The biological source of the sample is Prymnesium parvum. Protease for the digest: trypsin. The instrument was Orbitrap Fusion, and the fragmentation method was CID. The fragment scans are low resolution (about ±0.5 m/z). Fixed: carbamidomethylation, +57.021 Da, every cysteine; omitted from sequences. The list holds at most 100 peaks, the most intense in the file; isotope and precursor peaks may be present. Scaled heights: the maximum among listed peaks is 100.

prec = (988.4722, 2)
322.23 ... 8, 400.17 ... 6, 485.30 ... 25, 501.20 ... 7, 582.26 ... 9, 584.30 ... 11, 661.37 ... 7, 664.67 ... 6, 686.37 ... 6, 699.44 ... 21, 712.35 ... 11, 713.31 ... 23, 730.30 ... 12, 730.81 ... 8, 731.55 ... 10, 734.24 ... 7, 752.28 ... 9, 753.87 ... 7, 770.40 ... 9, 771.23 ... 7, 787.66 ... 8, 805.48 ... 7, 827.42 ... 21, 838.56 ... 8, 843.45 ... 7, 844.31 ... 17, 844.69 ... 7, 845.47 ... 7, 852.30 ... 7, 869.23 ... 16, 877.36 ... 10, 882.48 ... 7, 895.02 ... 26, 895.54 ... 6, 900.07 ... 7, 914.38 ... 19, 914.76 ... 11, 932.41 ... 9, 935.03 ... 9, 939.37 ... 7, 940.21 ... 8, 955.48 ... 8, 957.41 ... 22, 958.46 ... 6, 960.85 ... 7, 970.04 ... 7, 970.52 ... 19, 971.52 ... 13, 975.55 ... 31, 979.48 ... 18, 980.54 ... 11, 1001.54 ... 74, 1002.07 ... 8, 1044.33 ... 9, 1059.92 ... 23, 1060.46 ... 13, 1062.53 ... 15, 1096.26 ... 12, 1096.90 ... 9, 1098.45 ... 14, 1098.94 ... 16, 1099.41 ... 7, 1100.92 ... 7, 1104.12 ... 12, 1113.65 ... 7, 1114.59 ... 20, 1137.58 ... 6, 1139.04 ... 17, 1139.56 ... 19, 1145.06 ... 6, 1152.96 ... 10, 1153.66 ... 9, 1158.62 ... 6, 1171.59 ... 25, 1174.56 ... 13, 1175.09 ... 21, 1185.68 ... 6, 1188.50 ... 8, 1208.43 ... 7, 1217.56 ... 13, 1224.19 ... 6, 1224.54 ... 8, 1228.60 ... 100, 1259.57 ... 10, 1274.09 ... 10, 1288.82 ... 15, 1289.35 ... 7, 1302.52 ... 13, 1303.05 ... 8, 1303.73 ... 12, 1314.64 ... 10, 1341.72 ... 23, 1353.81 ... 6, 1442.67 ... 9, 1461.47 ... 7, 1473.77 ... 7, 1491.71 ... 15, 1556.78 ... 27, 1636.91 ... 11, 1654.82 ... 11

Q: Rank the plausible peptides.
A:
1. SNFAGGTLGGISSGADVYFR, 0.99

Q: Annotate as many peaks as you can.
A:
322.23: y_2
485.30: y_3
584.30: y_4
699.44: y_5
730.30: b_8-H2O
770.40: y_6
805.48: b_9
827.42: y_7
914.38: y_8
957.41: b_11-H2O
975.55: b_11
979.48: p-H2O^2
1001.54: y_9
1062.53: b_12
1114.59: y_10
1171.59: y_11
1188.50: b_14-H2O
1228.60: y_12
1259.57: b_15-H2O
1341.72: y_13
1442.67: y_14
1473.77: b_17-H2O
1491.71: b_17
1556.78: y_16
1654.82: b_18